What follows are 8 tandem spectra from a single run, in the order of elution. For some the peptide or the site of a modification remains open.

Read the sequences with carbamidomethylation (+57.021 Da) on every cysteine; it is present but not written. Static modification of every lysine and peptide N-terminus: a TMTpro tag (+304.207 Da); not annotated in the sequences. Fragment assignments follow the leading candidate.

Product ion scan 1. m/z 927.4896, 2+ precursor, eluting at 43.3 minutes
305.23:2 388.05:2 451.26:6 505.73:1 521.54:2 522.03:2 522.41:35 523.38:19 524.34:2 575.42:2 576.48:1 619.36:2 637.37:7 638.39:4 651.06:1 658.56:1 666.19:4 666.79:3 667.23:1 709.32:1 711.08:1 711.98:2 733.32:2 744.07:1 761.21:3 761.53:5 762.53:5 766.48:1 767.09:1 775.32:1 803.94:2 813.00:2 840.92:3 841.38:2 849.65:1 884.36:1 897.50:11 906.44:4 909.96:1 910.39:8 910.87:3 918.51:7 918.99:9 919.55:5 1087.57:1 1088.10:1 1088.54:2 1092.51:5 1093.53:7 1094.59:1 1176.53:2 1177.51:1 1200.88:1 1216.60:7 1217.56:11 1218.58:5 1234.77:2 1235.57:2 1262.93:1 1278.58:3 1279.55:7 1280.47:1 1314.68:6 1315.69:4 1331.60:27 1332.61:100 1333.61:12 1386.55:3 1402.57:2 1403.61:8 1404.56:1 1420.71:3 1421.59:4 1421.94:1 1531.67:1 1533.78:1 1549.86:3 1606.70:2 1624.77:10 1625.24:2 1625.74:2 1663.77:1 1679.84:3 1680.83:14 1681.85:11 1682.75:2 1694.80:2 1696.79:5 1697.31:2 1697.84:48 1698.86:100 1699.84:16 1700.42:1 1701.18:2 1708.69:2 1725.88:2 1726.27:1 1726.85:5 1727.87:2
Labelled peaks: 451.26: y1 +K, 522.41: y2 +A, 637.37: y3 +D, 1092.51: y6 +YYE, 1278.58: y8 +GE, 575.42: b2 +NR, 761.53: b4 +GE, 1087.57: b6 +YY, 1216.60: b7 +E, 1331.60: b8 +D, 906.44: b5-H2O, 1314.68: b8-NH3, 733.32: a4, 576.48: b2 iso1, 638.39: y3 iso1, 1315.69: b8-NH3 iso1
Leading candidate: NRGEYYEDAK picked at isotope +1, likely, 80%

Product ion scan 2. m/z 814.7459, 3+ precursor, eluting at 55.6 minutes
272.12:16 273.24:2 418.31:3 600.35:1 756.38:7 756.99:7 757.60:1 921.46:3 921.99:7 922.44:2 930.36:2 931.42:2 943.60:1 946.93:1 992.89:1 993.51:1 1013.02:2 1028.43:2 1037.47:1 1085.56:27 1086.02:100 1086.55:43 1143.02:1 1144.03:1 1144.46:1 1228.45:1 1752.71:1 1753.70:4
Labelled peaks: 272.12: y2 +PR, 600.35: y6, 930.36: y10, 418.31: b1 +L, 943.60: b6, 756.38: b11++, 921.46: b15++, 1086.02: b19++
Leading candidate: LPAVEEARPEDGSADAAADPR picked at isotope +1, very likely, 90%
Formula: C96[13C]7H166N28[15N]2O38

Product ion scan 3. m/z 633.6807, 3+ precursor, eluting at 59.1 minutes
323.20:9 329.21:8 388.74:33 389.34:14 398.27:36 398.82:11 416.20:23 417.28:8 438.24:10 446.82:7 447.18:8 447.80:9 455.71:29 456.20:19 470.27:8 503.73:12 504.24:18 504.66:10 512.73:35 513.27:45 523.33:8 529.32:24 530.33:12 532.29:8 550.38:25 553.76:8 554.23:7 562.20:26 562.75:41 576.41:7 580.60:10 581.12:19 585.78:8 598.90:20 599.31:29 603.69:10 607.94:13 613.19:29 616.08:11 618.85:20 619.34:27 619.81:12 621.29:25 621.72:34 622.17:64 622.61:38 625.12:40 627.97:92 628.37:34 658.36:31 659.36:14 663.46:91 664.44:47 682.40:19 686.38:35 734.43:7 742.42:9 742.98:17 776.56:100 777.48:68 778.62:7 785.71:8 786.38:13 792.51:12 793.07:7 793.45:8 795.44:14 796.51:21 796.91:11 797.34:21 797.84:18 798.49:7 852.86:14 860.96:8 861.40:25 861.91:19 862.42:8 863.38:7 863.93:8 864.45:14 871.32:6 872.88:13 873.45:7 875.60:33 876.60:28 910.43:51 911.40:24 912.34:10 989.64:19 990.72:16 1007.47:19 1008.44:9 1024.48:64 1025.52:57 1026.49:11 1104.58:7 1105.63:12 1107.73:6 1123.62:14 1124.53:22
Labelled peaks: 329.21: y3 +GPR, 416.20: y4 +S, 529.32: y5 +L, 658.36: y6 +E, 795.44: y7 +H, 398.27: y7++, 910.43: y8 +N(deam), 455.71: y8++, 1024.48: y9 +N, 512.73: y9++, 1123.62: y10 +V, 562.75: y10++, 618.85: y11++ +L, 550.38: b3 +GST, 663.46: b4 +L, 776.56: b5 +L, 875.60: b6 +V, 989.64: b7 +N, 1104.58: b8 +N(deam), 621.72: b9++ +H, 742.42: b11++ +EL, 446.82: y8-H2O++, 532.29: b3-H2O, 627.97: parent-H2O+++, 417.28: y4 iso1, 659.36: y6 iso1, 664.44: b4 iso1, 911.40: y8 iso1
Leading candidate: GSTLLVNN(deam)HELSGPR, very likely, 95%
Formula: C75[13C]7H136N22[15N]2O27

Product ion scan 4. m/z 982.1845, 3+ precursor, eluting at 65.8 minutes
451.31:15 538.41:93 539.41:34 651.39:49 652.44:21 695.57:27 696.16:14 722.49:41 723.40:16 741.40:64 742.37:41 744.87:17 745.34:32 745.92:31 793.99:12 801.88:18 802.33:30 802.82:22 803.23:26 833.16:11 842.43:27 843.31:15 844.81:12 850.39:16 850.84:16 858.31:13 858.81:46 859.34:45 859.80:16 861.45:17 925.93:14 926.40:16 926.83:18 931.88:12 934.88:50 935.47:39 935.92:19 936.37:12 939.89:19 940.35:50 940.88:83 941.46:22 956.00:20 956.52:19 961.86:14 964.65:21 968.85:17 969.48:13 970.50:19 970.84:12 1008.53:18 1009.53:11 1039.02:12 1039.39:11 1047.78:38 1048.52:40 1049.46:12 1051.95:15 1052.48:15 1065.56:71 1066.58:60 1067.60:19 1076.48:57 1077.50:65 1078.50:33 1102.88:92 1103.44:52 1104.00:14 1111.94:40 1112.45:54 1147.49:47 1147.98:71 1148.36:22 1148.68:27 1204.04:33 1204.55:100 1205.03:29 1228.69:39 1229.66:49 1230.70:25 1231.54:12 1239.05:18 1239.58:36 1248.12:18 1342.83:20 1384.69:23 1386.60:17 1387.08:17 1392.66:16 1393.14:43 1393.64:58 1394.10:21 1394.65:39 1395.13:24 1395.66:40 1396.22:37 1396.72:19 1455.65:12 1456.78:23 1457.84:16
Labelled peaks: 451.31: y1 +K, 538.41: y2 +S, 651.39: y3 +I, 722.49: y4 +A, 1008.53: y7 +GTQ, 1065.56: y8 +G, 1228.69: y9 +Y, 1456.78: y11 +N(deam)L, 934.88: y15++, 1051.95: y17++ +PH, 1102.88: y18++ +T, 1239.58: y21++ +TGD, 741.40: b4, 842.43: b5 +T, 1076.48: b7 +PH, 695.57: b10++ +PSE, 745.34: b11++ +V, 802.33: b12++ +N(deam), 858.81: b13++ +L, 940.88: b14++ +Y, 1112.45: b18++, 1147.98: b19++ +A, 1204.55: b20++ +I, 1039.02: b17-H2O++, 539.41: y2 iso1, 652.44: y3 iso1, 843.31: b5 iso1, 1009.53: y7 iso1, 1066.58: y8 iso1, 1457.84: y11 iso1
Leading candidate: YTGDTPHPSEVN(deam)LYGGTQAISK, likely, 75%; alternatively YTGDTPHPSEVNLYGGTQAISK picked at isotope +1, long shot, 10%
A deamidated peptide is hard to tell from a heavier isotope of the unmodified one.

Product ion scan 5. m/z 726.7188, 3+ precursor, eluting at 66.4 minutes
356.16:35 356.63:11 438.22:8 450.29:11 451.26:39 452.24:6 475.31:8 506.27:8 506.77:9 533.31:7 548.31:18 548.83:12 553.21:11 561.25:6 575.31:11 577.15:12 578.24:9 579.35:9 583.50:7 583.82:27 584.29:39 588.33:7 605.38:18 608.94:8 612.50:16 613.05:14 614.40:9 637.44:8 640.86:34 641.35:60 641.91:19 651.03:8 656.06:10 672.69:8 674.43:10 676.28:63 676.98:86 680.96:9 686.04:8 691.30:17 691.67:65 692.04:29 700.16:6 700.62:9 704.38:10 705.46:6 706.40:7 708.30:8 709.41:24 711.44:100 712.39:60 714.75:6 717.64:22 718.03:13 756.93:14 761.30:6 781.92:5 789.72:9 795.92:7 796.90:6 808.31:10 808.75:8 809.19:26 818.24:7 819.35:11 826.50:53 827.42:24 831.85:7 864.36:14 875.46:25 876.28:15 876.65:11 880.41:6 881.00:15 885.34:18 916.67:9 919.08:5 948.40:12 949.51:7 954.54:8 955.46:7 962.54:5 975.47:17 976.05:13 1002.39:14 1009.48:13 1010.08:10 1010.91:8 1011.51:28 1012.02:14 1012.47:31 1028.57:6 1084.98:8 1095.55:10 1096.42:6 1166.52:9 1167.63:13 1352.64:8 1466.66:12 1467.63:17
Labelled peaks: 451.26: y1 +K, 614.40: y2 +Y, 711.44: y3 +P, 356.16: y3++, 826.50: y4 +D, 954.54: y6 +GA, 1011.51: y7 +G, 506.27: y7++, 533.31: b2 +EV, 691.30: b4 +SA, 948.40: b7 +GAE, 1095.55: b8 +F, 548.31: b8++, 1166.52: b9 +A, 584.29: b9++, 612.50: b10++ +G, 640.86: b11++ +G, 676.28: b12++ +A, 1466.66: b13 +D, 880.41: y5-NH3, 706.40: y11-H2O++, 452.24: y1 iso1, 712.39: y3 iso1, 827.42: y4 iso1, 949.51: b7 iso1, 1096.42: b8 iso1
Leading candidate: EVSAGAEFAGGADPYK picked at isotope +1, near certain, 99%
Formula: C85[13C]14H151N19[15N]4O31

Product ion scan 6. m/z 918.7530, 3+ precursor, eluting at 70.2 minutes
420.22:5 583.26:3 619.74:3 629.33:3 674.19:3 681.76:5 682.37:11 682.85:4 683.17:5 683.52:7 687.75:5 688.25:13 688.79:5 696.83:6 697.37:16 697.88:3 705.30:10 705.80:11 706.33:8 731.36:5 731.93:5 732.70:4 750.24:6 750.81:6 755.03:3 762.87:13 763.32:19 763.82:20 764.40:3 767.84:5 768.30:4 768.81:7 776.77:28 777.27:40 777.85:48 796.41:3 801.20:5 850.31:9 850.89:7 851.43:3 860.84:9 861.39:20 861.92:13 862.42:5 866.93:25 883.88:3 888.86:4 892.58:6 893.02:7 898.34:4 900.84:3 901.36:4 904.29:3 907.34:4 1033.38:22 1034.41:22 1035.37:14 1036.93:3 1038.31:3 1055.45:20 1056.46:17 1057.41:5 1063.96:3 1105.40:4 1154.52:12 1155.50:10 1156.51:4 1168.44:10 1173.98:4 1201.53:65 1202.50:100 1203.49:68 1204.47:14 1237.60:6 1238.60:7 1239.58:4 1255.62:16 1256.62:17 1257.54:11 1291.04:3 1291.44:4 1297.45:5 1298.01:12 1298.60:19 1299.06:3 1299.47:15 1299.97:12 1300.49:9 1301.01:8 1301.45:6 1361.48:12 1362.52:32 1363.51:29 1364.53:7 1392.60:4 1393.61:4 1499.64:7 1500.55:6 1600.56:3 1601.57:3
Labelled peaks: 629.33: y5, 1033.38: y8 +PCF, 1201.53: y10 +PA, 1361.48: y11 +C, 850.31: y14++ +VTH, 907.34: y15++ +D, 420.22: b1 +D, 583.26: b2 +Y, 682.37: b3 +V, 796.41: b4 +N, 1055.45: b7 +GSD, 1154.52: b8 +V, 1255.62: b9 +T, 1392.60: b10 +H, 696.83: b10++, 777.27: b11++ +C, 861.39: b13++ +PA, 1237.60: b9-H2O, 1238.60: b9-NH3, 1155.50: b8 iso1, 1239.58: b9-NH3 iso1
Leading candidate: DYVNGSDVTHCPAPCFGYSFR picked at isotope +1, likely, 65%; alternatively DYVN(deam)GSDVTHCPAPCFGYSFR, long shot, 35%
A deamidated peptide is hard to tell from a heavier isotope of the unmodified one.

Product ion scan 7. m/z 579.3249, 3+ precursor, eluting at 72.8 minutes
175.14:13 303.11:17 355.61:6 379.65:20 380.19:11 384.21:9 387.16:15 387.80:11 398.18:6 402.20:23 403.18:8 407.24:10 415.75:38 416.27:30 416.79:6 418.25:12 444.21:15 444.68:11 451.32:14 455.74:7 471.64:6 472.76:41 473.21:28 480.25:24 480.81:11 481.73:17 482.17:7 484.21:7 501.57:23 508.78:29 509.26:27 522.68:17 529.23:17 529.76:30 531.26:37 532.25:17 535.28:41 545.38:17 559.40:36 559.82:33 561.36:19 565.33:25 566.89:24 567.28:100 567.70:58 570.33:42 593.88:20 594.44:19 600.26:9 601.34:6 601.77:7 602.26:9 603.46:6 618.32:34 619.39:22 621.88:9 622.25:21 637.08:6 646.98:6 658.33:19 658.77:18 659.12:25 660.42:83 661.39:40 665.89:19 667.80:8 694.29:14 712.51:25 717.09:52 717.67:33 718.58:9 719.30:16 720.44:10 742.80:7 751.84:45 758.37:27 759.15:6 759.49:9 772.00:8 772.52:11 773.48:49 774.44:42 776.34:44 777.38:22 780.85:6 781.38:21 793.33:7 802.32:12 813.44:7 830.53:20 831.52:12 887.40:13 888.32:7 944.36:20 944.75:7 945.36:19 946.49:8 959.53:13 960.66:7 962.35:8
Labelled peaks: 175.14: y1 +R, 303.11: y2 +Q, 402.20: y3 +V, 531.26: y4 +E, 618.32: y5 +S, 719.30: y6 +T, 776.34: y7 +G, 962.35: y9 +GE, 481.73: y9++, 418.25: b1 +I, 660.42: b3 +LE, 773.48: b4 +I, 830.53: b5 +G, 959.53: b6 +E, 480.25: b6++, 508.78: b7++ +G, 559.40: b8++ +T, 717.09: b11++ +SEV, 780.85: b12++ +Q, 384.21: y3-H2O, 600.26: y5-H2O, 772.00: b12-H2O++, 593.88: b9-H2O++ or y11-H2O++, 403.18: y3 iso1, 532.25: y4 iso1, 661.39: b3 iso1, 777.38: y7 iso1, 831.52: b5 iso1, 960.66: b6 iso1
Leading candidate: ILEIGEGTSEVQR picked at isotope +1, near certain, 99%
Formula: C68[13C]7H128N18[15N]2O26

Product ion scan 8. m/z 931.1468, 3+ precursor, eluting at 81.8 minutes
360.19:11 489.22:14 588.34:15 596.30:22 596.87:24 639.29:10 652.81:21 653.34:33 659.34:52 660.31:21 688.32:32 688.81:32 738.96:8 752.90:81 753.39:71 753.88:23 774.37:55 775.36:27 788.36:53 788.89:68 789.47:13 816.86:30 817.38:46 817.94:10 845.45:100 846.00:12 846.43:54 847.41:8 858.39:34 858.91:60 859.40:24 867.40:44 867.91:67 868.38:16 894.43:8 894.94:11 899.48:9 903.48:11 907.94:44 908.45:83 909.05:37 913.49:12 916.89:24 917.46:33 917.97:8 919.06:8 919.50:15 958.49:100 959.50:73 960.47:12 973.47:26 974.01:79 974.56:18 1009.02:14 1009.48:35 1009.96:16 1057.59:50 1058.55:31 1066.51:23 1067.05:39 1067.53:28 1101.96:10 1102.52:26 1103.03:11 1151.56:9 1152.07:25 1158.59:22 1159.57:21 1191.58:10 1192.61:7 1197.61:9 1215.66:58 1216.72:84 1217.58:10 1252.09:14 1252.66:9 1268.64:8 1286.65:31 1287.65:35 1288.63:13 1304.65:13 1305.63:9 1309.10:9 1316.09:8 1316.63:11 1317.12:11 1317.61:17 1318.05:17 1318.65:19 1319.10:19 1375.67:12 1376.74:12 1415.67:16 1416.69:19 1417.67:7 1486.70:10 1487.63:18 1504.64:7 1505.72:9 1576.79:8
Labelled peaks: 360.19: y4, 489.22: y5 +E, 588.34: y6 +V, 659.34: y7 +A, 774.37: y8 +D, 845.45: y9 +A, 958.49: y10 +L, 1057.59: y11 +V, 1158.59: y12 +T, 1215.66: y13 +G, 1286.65: y14 +A, 1415.67: y15 +E, 1486.70: y16 +A, 858.39: y18++ +N(deam)I, 1192.61: b8, 596.87: b8++, 653.34: b9++ +I, 1376.74: b10 +A, 688.81: b10++, 1505.72: b11 +E, 753.39: b11++, 1576.79: b12 +A, 788.89: b12++, 817.38: b13++ +G, 867.91: b14++ +T, 917.46: b15++ +V, 974.01: b16++ +L, 1009.48: b17++ +A, 1067.05: b18++ +D, 1102.52: b19++ +A, 1152.07: b20++ +V, 1216.72: b21++ +E, 1252.09: b22++ +A, 1309.10: b24++ +GG, 1197.61: y13-H2O, 1268.64: y14-H2O, 1287.65: b9-H2O, 660.31: y7 iso1, 775.36: y8 iso1, 959.50: y10 iso1, 1058.55: y11 iso1
Leading candidate: VRDEESGN(deam)IAEAGTVLADAVEAGGR, likely, 75%; alternatively VRDEESGNIAEAGTVLADAVEAGGR picked at isotope +1, long shot, 15%
A deamidated peptide is hard to tell from a heavier isotope of the unmodified one.

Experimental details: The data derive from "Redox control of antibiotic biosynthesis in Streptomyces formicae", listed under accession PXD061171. The sample was obtained from Streptomyces formicae. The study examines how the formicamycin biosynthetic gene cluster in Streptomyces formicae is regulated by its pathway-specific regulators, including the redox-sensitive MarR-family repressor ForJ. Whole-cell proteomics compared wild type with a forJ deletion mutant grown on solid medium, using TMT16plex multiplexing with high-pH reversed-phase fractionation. The sample: material: whole-cell biomass; medium: SFM agar; time: 5 days growth. The proteins were cleaved with trypsin. Fragmentation was carried out by CID, with Orbitrap Eclipse as the instrument. The fragment scans are low resolution (about ±0.5 m/z).